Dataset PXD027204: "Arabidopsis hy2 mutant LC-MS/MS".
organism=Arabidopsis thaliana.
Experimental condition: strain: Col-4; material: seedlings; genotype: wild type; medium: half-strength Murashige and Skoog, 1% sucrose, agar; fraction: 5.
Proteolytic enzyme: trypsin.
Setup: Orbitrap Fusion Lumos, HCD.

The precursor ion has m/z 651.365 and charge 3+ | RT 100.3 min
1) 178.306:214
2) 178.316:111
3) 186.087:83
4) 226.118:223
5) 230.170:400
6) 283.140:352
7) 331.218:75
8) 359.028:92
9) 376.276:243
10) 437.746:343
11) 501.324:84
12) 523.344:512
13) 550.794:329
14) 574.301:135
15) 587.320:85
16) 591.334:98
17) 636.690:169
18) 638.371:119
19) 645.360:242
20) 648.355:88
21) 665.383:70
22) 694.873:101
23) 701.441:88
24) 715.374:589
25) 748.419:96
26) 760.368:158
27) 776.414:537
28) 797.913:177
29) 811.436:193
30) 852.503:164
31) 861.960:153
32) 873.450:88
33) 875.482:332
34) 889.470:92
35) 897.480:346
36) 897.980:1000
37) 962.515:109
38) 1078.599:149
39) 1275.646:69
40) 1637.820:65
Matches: {"[+229.1629]-TGISLVYDTIDFK[+229.1629] with a sodium ion in place of a proton (+21.982 Da) (unlocalised)": 0.90}
Neutral mass: 1951.073 Da
Peak annotations:
whole tag 230.170
b1+ 331.218
y1+ 376.276
b3+ 501.324
y2+ 523.344
y3+ 638.371
p-H2O+++ 645.360
b5+ 701.441
y12++ 811.436
y5+ 852.503